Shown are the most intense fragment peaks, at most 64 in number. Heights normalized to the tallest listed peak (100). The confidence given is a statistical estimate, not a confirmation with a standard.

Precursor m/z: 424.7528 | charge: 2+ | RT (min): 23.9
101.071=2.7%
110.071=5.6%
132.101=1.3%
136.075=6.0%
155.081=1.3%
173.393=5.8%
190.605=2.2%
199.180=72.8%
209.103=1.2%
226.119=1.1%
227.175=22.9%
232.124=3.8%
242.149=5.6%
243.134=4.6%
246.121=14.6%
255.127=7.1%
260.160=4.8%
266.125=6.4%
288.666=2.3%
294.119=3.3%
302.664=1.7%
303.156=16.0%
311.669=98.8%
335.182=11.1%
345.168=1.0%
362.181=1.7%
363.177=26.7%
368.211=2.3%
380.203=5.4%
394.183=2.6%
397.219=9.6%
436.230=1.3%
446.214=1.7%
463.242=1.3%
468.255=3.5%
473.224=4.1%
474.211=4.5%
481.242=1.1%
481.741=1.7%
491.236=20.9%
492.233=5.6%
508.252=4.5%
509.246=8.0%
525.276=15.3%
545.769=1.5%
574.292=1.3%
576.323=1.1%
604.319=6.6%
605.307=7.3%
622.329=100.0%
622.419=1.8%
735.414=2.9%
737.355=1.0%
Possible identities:
1) ILPGAHQL | 0.99
Modified residues: none; Theoretical neutral mass: 847.4916 Da; Explained intensity: 80%; Bonds covered: 7 of 7; Protein: NADH-quinone oxidoreductase subunit L (nuoL, A0A0D8FYQ5); Termini: one end was not made by the enzyme; Residues the ladder does not order: none
Labelled peaks:
101.071=2.7% (imm(Q))
110.071=5.6% (imm(H))
132.101=1.3% (y1)
136.075=6.0% (?)
155.081=1.3% (PG internal)
173.393=5.8% (?)
190.605=2.2% (?)
199.180=72.8% (a2)
209.103=1.2% (AH internal)
226.119=1.1% (y4-NH3++)
227.175=22.9% (b2)
232.124=3.8% (?)
242.149=5.6% (y2-H2O)
243.134=4.6% (y2-NH3)
246.121=14.6% (?)
255.127=7.1% (?)
260.160=4.8% (y2)
266.125=6.4% (HQ internal)
288.666=2.3% (?)
294.119=3.3% (?)
302.664=1.7% (?)
303.156=16.0% (y6-NH3++)
311.669=98.8% (y6++)
335.182=11.1% (?)
345.168=1.0% (?)
362.181=1.7% (?)
363.177=26.7% (PGAH internal)
368.211=2.3% (y7++)
380.203=5.4% (?)
394.183=2.6% (GAHQ internal)
397.219=9.6% (y3)
436.230=1.3% (?)
446.214=1.7% (?)
463.242=1.3% (?)
468.255=3.5% (y4)
473.224=4.1% (?)
474.211=4.5% (?)
481.242=1.1% (?)
481.741=1.7% (?)
491.236=20.9% (PGAHQ internal)
492.233=5.6% (?)
508.252=4.5% (y5-NH3)
509.246=8.0% (?)
525.276=15.3% (y5)
545.769=1.5% (?)
574.292=1.3% (?)
576.323=1.1% (?)
604.319=6.6% (?)
605.307=7.3% (y6-NH3)
622.329=100.0% (y6)
622.419=1.8% (?)
735.414=2.9% (y7)
737.355=1.0% (?)

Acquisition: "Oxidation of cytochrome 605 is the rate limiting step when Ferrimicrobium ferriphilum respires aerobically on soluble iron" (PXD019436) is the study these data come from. The analysed material came from Ferrimicrobium acidiphilum DSM 19497. The sample: run type: fraction series; strain: DSM 19497; material: cells; fraction: basic reverse phase fraction 10. The digestion used trypsin. MS2 spectra: HCD, acquired on Orbitrap Fusion.